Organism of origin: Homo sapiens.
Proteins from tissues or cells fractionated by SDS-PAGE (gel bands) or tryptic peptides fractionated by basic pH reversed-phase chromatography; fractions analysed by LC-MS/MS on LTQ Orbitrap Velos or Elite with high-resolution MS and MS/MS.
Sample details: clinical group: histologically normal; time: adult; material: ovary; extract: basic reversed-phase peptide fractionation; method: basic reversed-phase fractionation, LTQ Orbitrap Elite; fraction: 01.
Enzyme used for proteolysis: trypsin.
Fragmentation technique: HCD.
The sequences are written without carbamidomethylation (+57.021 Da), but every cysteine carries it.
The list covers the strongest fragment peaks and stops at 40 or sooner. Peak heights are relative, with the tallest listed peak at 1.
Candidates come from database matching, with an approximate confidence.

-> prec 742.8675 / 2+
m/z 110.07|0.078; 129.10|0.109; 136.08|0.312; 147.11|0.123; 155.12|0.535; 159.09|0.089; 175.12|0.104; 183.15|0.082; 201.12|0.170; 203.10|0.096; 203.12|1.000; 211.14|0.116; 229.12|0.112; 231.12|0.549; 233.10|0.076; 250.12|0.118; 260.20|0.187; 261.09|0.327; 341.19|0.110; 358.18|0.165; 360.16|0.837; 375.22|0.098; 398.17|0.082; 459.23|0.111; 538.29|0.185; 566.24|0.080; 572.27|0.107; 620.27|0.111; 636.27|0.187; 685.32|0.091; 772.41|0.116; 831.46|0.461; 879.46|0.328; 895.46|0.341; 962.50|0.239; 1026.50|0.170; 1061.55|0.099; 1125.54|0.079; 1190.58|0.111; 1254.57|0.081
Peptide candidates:
1) VMEVMPLM(+15.99)YDLK, 90%
2) VMEVM(+15.99)PLMYDLK, 10%
The doubt is over which residue is modified.
Modifications: oxidation on M8 | Molecular formula: C66H109N13O19S3 | Species: Homo sapiens | Stretches of unproven order: V1-M2, P6-L7
Interpreted peaks (first sequence): {"129.10": "y1-18", "136.08": "immonium Y", "147.11": "y1", "183.15": "int. PL-28", "201.12": "int. EV-28", "203.12": "a2", "211.14": "int. PL", "229.12": "int. EV", "231.12": "b2", "233.10": "int. ME-28", "260.20": "y2", "261.09": "int. ME", "358.18": "int. PLM(+15.99)", "360.16": "b3", "375.22": "y3", "459.23": "b4", "538.29": "y4", "636.27": "int. PLM(+15.99)YD", "685.32": "y5", "831.46": "y7-64", "895.46": "y7", "962.50": "y8-64", "1026.50": "y8"}